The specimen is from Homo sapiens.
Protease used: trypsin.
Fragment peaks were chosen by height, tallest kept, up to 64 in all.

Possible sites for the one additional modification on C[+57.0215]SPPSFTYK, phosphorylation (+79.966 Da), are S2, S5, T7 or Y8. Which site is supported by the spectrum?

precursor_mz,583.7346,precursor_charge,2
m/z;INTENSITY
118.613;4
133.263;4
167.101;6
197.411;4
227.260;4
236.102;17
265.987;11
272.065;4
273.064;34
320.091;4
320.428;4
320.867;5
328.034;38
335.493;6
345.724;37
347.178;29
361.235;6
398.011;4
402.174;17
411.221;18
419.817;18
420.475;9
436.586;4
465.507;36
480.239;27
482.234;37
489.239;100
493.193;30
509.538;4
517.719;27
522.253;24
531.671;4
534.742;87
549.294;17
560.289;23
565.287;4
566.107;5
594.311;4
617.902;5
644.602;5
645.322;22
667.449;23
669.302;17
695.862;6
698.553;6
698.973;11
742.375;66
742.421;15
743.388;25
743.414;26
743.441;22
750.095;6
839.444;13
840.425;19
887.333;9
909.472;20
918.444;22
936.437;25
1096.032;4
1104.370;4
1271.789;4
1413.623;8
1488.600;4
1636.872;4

Answer: S2 (C[+57.0215]S[+79.9663]PPSFTYK). Checked against b2 at 328.034, y5 at 645.322 and y6 at 742.375: S2 fits, no fit for S5. Localization to S2 is in line with b2 at 328.034, y5 at 645.322 and y6 at 742.375; localization to T7 is not. b2 at 328.034, y5 at 645.322 and y6 at 742.375: consistent with S2, not with Y8.

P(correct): 98%
Marked peaks:
411.221,y3
645.322,y5
742.375,y6
328.034,b2
534.742,parent-H3PO4++